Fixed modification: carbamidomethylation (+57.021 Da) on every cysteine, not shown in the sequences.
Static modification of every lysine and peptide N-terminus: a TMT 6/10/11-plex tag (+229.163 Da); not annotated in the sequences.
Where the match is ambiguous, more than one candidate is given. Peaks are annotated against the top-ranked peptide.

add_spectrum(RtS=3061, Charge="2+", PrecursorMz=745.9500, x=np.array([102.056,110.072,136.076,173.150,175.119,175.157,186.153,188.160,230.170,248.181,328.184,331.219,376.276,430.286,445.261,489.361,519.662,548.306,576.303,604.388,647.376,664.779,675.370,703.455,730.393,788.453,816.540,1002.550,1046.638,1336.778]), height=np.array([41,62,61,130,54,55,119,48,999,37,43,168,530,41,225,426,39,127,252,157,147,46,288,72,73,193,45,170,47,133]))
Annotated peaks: y1+ (376.276); y2+ (489.361); y3+ (604.388); y4+ (703.455); y5+ (816.540); b1+ (331.219); b2+ (445.261); b3+ (576.303); b4+ (675.370); b5+ (788.453); b7+ (1002.550); a3+ (548.306); a4+ (647.376); intact tag (230.170)
Candidates: {"TNMVIVDIK": 0.99}
Mods: only the fixed ones
Calculated mass: 1489.8944 Da
Share of listed intensity explained: 79%
Backbone bonds with an ion: 8 of 8
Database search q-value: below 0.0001
Stretches of unproven order: none

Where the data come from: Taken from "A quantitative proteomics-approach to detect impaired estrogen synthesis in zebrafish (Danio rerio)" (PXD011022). The sample was taken from Danio rerio. The sample: material: testis; time: 21 days exposure. Peptides were generated by digestion with trypsin. The spectra were recorded on Q Exactive.